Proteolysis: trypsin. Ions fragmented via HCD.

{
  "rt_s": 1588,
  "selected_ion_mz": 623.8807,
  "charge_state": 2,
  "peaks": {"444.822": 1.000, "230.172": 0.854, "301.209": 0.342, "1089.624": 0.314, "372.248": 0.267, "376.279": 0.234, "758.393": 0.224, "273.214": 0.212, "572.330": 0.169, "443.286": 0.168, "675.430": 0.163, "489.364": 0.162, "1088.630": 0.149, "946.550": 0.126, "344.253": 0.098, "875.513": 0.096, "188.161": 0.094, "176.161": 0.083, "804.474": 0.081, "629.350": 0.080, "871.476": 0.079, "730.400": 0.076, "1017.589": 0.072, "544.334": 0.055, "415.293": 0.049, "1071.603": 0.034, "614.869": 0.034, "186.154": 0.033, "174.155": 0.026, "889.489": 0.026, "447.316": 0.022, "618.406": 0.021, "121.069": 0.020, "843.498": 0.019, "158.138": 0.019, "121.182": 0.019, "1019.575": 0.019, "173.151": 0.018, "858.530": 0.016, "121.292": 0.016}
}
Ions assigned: 376.279 is y1 +K(+229.16), 489.364 is y2 +L, 618.406 is y3 +E, 675.430 is y4 +G, 804.474 is y5 +E, 875.513 is y6 +A, 946.550 is y7 +A, 301.209 is b1 +(+229.16)-A, 372.248 is b2 +A, 443.286 is b3 +A, 572.330 is b4 +E, 629.350 is b5 +G, 758.393 is b6 +E, 871.476 is b7 +L, 273.214 is a1, 344.253 is a2, 415.293 is a3, 544.334 is a4, 730.400 is a6, 614.869 is precursor-H2O^2+, 230.172 is intact tag
Rank 1: (+229.16)-AAAEGELK(+229.16), near certain
Mods: a TMT 6/10/11-plex tag on the N-terminus and a TMT 6/10/11-plex tag on K8
Formula: C49[13C]8H97N11[15N]2O17
Calculated monoisotopic mass: 1245.7334 Da
Share of listed intensity explained: 64%
Bond coverage: 7 of 7
Observed mass: 1245.747 Da